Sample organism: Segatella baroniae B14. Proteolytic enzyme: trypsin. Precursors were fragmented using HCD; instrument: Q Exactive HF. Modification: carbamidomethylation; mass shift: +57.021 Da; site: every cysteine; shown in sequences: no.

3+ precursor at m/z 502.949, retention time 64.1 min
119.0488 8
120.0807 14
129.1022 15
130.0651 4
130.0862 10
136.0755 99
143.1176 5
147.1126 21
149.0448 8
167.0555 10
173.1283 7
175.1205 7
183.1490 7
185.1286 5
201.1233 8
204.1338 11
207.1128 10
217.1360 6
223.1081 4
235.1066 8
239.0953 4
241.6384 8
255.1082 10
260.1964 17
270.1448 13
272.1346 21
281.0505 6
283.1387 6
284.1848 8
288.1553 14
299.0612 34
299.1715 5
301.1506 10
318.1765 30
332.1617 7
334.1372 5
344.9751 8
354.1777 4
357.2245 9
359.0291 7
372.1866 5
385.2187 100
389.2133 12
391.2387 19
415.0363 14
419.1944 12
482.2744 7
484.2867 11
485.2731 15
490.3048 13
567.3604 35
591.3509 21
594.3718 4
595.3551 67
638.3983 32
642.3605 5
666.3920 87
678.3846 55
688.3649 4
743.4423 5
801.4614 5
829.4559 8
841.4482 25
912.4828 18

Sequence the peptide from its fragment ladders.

Precursor at m/z 502.949 and 3+, hence neutral mass 1505.825 Da.

The y ladder begins at 19.018 (water plus a proton) and is read from the C-terminus:
y1 147.1126: +128.0948 = K
y2 260.1964: +113.0838 = L/I
y3 391.2387: +131.0423 = M
y4 490.3048: +99.0661 = V
y5 591.3509: +101.0461 = T
y6 678.3846: +87.0337 = S
y7 841.4482: +163.0636 = Y
y8 912.4828: +71.0346 = A
Interval from the last y ion to the full peptide (MH+): 594.35 = an unassigned stretch

The b-ion series, read from the N-terminus, with a start of 1.007 (one proton):
b2 272.1346: +271.1273 = maybe D + R; order not shown
b3 385.2187: +113.0841 = L/I
b4 482.2744: +97.0557 = P
b5 595.3551: +113.0807 = L/I
b6 666.3920: +71.0369 = A
b7 829.4559: +163.0639 = Y

What the steps support is (271.1273 Da)LPLAYSTVMLK; they leave the rest open. L is written for L/I.

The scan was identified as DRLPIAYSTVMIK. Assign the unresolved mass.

- DR: calculated 271.128, observed 271.1273
Its calculated mass is 1505.828 Da, and the precursor gives 1505.825.

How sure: confident
Identified fragments: 385.22 (b3+), 136.08 (Y immonium), 666.39 (b6+), 595.36 (b5+), 678.38 (y6+), 567.36 (a5+), 638.40 (a6+), 841.45 (y7+), 272.13 (b2+), 147.11 (y1+), 591.35 (y5+), 391.24 (y3+), 912.48 (y8+), 260.20 (y2+), 129.10 (y1-H2O+), 288.16 (int STV), 490.30 (y4+), 270.14 (int STV-H2O), 419.19 (int STVM), 207.11 (int AY-CO), 130.09 (y1-NH3+), 255.11 (b2-NH3+), 357.22 (a3+), 235.11 (int AY), 201.12 (int TV), 241.64 (b4++), 829.46 (b7+), 332.16 (int TVM), 482.27 (b4+), 173.13 (int TV-CO), 801.46 (a7+), 185.13 (int IA)